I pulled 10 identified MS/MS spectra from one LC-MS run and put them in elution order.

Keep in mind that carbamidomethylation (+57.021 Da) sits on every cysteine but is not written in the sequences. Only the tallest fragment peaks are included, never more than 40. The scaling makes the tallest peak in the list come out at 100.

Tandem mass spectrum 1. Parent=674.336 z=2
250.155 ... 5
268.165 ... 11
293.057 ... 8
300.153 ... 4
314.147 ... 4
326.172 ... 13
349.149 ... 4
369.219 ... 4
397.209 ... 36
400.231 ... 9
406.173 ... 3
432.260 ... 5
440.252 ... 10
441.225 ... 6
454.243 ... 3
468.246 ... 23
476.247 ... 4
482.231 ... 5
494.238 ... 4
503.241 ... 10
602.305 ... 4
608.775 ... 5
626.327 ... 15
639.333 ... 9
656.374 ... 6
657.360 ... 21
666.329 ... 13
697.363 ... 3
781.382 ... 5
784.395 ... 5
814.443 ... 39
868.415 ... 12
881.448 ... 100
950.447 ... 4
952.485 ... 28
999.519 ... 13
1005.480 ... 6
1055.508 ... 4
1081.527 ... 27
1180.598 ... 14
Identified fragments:
| m/z | ion |
|---|---|
| 814.443 | y7 |
| 999.519 | y9 |
| 349.149 | b3 |
| 476.247 | y4 |
| 406.173 | b4 |
Top hit: GYQGQPQLTAER (probable)

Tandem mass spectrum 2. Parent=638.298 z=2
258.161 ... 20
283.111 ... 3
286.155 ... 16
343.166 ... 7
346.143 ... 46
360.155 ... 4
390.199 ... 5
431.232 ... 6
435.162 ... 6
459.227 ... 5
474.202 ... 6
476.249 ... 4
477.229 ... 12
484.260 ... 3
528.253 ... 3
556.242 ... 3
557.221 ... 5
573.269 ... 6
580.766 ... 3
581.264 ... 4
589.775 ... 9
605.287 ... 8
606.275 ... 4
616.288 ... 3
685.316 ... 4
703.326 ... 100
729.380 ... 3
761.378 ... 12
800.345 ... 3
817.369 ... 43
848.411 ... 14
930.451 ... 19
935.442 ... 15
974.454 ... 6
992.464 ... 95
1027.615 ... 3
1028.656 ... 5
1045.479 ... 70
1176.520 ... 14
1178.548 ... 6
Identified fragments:
| m/z | ion |
|---|---|
| 703.326 | y7 |
| 1045.479 | y10 |
| 346.143 | b3 |
| 817.369 | y8 |
| 930.451 | y9 |
| 1176.520 | y11 |
| 477.229 | y5 |
| 431.232 | a4 |
| 573.269 | b5 |
| 474.202 | internal-MDLN |
| 390.199 | y4 |
| 459.227 | b4 |
| 557.221 | internal-PESGGE |
| 685.316 | y7-H2O |
| 606.275 | y6 |
| 556.242 | b5-NH3 |
| 800.345 | y8-NH3 |
Top hit: VMDLNPESGGEK (confident)

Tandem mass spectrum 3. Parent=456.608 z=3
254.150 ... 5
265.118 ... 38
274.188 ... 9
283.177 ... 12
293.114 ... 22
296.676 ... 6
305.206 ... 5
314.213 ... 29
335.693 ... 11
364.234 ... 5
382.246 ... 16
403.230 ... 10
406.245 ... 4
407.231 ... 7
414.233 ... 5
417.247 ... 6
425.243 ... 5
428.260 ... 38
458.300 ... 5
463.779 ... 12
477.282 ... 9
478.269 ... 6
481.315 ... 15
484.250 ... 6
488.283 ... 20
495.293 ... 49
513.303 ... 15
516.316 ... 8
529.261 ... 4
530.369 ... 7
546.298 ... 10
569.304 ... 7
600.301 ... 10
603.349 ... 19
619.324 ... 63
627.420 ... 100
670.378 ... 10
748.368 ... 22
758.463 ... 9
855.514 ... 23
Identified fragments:
| m/z | ion |
|---|---|
| 627.420 | y6 |
| 495.293 | b5-H2O |
| 428.260 | y8++ |
| 314.213 | y6++ |
| 855.514 | y8 |
| 382.246 | internal-PGKV |
| 481.315 | internal-PGKVV |
| 513.303 | b5 |
| 463.779 | y9++ |
| 283.177 | internal-PGK |
| 758.463 | y7 |
| 530.369 | y5 |
| 425.243 | b4-NH3 |
Top hit: QLVTAPMPGKVVK (probable)

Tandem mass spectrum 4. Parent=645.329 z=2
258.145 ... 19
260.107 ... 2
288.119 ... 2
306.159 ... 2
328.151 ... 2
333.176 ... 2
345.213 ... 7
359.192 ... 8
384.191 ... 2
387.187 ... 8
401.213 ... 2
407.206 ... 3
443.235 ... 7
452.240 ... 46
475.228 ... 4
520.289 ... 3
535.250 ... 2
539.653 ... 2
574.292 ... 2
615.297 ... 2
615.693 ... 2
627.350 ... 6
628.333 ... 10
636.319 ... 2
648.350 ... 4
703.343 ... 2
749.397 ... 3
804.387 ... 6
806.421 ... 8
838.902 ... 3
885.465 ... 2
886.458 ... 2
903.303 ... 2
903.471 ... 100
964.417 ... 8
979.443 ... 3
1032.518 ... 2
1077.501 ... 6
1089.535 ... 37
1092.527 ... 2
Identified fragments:
| m/z | ion |
|---|---|
| 964.417 | y9 |
| 804.387 | y8 |
| 1077.501 | y10 |
| 475.228 | y5 |
| 574.292 | y6 |
| 636.319 | precursor-H2O++ |
| 703.343 | y7 |
Top hit: VLLCTEVGGEGR (probable)

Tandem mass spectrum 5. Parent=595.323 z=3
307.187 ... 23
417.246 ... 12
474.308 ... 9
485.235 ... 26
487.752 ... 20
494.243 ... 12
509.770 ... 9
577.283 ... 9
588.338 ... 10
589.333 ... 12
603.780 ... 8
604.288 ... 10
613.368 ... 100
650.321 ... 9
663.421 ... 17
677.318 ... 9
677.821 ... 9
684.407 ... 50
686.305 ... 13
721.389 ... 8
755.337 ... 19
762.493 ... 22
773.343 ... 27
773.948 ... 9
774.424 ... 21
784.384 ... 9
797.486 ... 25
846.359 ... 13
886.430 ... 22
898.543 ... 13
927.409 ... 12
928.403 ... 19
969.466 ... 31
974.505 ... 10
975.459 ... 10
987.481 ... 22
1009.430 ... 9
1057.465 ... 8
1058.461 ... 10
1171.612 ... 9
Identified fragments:
| m/z | ion |
|---|---|
| 613.368 | y6 |
| 684.407 | y7 |
| 969.466 | b9-H2O |
| 773.343 | b7 |
| 485.235 | b9-H2O++ |
| 797.486 | y8 |
| 307.187 | y6++ |
| 987.481 | b9 |
| 886.430 | b8 |
| 755.337 | b7-H2O |
| 898.543 | y9 |
| 686.305 | b6 |
| 417.246 | y4 |
| 494.243 | b9++ |
| 1171.612 | b11 |
Top hit: ERDGEVSLTLAPVAAQK (probable)

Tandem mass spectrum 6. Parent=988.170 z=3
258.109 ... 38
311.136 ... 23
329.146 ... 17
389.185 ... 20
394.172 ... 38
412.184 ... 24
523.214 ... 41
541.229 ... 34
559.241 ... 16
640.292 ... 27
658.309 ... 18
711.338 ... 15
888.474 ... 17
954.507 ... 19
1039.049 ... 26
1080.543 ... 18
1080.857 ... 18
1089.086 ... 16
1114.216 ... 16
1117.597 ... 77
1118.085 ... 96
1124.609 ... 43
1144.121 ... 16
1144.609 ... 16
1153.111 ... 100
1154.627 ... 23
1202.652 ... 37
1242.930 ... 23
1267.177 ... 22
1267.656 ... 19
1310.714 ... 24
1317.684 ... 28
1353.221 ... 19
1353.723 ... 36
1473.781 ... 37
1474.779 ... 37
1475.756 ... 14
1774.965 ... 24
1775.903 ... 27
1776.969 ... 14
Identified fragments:
| m/z | ion |
|---|---|
| 1153.111 | y22++ |
| 1117.597 | y21++ |
| 1124.609 | y10 |
| 258.109 | b2 |
| 1474.779 | y13 isotope |
| 1202.652 | y23++ |
| 1473.781 | y13 |
| 1353.723 | y26++ isotope |
| 541.229 | b5-H2O |
| 1317.684 | y25++ |
| 640.292 | b6-H2O |
| 1774.965 | y16 |
| 1310.714 | y12 |
| 412.184 | b4-H2O |
| 311.136 | b3-H2O |
| 1267.177 | y24++ |
| 954.507 | y8 |
| 1353.221 | y26++ |
| 658.309 | b6 |
| 329.146 | b3 |
| 559.241 | b5 |
| 1144.121 | y22-H2O++ |
| 1089.086 | y20++ |
| 1144.609 | y22-NH3++ |
| 711.338 | b7-H2O |
Top hit: EQATEVAGTTTVSTIYSVGLHELNSVQK (probable)

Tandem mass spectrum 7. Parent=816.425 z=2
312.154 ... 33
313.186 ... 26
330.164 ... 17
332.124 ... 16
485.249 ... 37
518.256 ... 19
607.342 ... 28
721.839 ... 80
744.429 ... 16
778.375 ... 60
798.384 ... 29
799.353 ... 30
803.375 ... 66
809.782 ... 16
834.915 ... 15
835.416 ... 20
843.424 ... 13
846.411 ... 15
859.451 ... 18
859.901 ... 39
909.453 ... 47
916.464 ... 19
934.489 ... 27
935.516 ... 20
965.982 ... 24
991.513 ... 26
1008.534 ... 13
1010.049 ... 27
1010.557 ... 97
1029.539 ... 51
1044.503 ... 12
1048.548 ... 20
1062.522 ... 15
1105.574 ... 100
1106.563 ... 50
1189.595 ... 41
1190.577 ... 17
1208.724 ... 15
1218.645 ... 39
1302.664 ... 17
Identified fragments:
| m/z | ion |
|---|---|
| 1029.539 | y9 |
| 1189.595 | y10 |
| 312.154 | b3-H2O |
| 518.256 | y4 |
| 859.451 | y7 |
| 1302.664 | y11 |
| 330.164 | b3 |
| 744.429 | y6 |
Top hit: ISELCGLDLLDIDR (probable)

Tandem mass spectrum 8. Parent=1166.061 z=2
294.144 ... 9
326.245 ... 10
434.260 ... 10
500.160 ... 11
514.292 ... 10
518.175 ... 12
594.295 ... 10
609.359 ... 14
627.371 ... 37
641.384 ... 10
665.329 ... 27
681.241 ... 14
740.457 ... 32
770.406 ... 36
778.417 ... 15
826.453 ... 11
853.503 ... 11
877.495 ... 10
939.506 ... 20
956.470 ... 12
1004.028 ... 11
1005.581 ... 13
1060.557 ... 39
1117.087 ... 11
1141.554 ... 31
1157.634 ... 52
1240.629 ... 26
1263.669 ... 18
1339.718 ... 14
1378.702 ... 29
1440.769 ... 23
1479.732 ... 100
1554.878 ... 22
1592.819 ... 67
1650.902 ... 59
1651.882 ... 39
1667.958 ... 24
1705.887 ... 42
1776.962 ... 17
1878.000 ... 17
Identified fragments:
| m/z | ion |
|---|---|
| 1650.902 | y14 |
| 770.406 | y6 |
| 1141.554 | y9 |
| 1240.629 | y10 |
| 1440.769 | y12 |
| 1339.718 | y11 |
| 681.241 | b6 |
| 518.175 | b5 |
| 956.470 | y7 |
| 500.160 | b5-H2O |
Top hit: DESADYPITVVGQWPYYLSK (probable)
Probable co-eluting peptide: VILETALLTDEEKVIACSLSK [z=2] - b3 326.245, y4 434.260, y5 594.295, b6 627.371, y6 665.329, b7 740.457, y7 778.417, y9 1005.581, y11 1263.669, y12 1378.702, b14 1554.878, y14 1592.819, b15 1667.958, y17 1878.000

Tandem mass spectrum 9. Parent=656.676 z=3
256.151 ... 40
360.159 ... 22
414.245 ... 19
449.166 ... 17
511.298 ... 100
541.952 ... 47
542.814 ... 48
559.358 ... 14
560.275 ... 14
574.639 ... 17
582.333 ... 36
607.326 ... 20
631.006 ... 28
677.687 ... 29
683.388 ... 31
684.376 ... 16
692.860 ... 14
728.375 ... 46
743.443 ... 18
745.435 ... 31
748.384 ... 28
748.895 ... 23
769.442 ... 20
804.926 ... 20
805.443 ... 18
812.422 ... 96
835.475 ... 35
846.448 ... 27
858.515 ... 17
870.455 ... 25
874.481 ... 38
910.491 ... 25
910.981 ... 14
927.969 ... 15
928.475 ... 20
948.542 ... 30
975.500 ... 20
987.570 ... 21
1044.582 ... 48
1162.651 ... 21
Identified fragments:
| m/z | ion |
|---|---|
| 835.475 | y7 |
| 948.542 | y8 |
| 748.384 | y13++ |
| 870.455 | y15++ |
| 360.159 | b3 |
| 1162.651 | y10 |
| 928.475 | y16++ isotope |
| 804.926 | y14++ |
| 927.969 | y16++ |
Top hit: IDMLDFADVIAINKFDK (probable)
Probable co-eluting peptide: RGQGPETTIVHHAAPAPVAASVGVEYTAPAAPR [z=5] - y4 414.245, y5 511.298, y6 582.333, y8 846.448

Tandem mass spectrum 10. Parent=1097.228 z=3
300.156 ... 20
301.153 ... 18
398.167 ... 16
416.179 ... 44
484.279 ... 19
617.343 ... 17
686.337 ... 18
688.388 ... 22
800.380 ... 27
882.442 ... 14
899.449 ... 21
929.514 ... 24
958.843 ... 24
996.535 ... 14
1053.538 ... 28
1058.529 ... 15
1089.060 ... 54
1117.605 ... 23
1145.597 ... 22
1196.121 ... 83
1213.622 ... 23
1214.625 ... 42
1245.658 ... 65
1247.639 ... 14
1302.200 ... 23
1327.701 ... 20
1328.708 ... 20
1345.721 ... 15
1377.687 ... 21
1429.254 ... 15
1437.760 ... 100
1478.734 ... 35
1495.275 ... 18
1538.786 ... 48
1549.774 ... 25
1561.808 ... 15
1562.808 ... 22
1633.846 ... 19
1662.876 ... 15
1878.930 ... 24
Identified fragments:
| m/z | ion |
|---|---|
| 1437.760 | y29++ |
| 1196.121 | y24++ |
| 1245.658 | y25++ |
| 1089.060 | y22++ |
| 1538.786 | y31++ |
| 416.179 | b4 |
| 1478.734 | y15 |
| 1053.538 | y21++ |
| 800.380 | b8 |
| 1549.774 | y16 |
| 1878.930 | y19 |
| 929.514 | y10 |
| 1117.605 | y12 |
| 1302.200 | y26++ |
| 1145.597 | y23++ |
| 688.388 | y7 |
| 899.449 | b9 |
| 1377.687 | y14 |
| 300.156 | internal-DLA |
| 484.279 | internal-PSSLV |
| 301.153 | b3 |
| 1495.275 | y30++ |
| 617.343 | y6 |
| 398.167 | b4-H2O |
| 1429.254 | y29-NH3++ |
| 1345.721 | y27++ |
| 1662.876 | y17 |
Top hit: NVSDPSSLVTLANLTDLATMESTGAIAGGMKPK (confident)

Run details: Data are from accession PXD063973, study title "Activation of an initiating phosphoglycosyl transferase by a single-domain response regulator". The sample was sourced from Myxococcus xanthus DK 1622. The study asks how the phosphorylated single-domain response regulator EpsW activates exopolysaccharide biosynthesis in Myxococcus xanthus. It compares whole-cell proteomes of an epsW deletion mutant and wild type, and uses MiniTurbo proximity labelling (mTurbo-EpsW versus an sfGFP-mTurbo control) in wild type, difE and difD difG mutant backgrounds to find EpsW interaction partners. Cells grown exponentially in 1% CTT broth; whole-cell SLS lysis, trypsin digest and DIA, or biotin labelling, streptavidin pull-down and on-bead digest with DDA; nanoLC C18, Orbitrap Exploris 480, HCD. Conditions of this sample: strain: DK1622 background; material: cells. Proteins were proteolysed with trypsin. Mass spectrometer: Orbitrap Exploris 480. Fragmentation method: HCD.